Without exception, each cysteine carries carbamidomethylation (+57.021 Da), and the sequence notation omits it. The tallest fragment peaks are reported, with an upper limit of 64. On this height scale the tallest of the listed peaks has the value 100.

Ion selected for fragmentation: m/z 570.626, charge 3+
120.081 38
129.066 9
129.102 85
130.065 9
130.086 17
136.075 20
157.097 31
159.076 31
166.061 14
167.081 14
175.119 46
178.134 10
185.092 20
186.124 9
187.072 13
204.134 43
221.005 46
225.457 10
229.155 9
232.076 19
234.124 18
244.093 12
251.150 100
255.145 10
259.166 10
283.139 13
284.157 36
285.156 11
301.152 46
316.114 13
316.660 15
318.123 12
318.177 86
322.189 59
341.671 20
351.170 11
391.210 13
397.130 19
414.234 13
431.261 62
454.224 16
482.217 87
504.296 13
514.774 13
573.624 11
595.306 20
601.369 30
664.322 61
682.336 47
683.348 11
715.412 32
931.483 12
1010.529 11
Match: LHACISPSENGLINGK
Confidence: very strong, 99%
Elemental formula: C72H120N22O24S; Monoisotopic mass: 1708.8567 Da; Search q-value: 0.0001; Neutral mass: 1708.856 Da; Stretches of unproven order: L1-H2, S8-E9, G11-L12, G15-K16
Peak identities:
129.102,y1-18
130.086,y1-17
157.097,internal SP-28
167.081,internal SP-18
185.092,internal SP
186.124,y2-18
204.134,y2
232.076,internal AC
244.093,internal EN
251.150,b2
285.156,internal NGL
301.152,y3-17
318.177,y3
322.189,b3
341.671,b6(2+)
414.234,y4-17
431.261,y4
454.224,a4
482.217,b4
514.774,y10(2+)
595.306,b5
601.369,y6
664.322,b6-18
682.336,b6
715.412,y7
931.483,y9
1010.529,y10-18

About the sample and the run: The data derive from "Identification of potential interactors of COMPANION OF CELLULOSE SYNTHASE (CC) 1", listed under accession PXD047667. The origin of the sample is Arabidopsis thaliana. Sample details: material: seedlings; time: 10 days growth; medium: liquid half-strength Murashige and Skoog with 1% sucrose; extract: microsomal fraction, anti-GFP immunoprecipitation. Proteins were proteolysed with trypsin. Data were collected with HCD fragmentation on Q Exactive HF.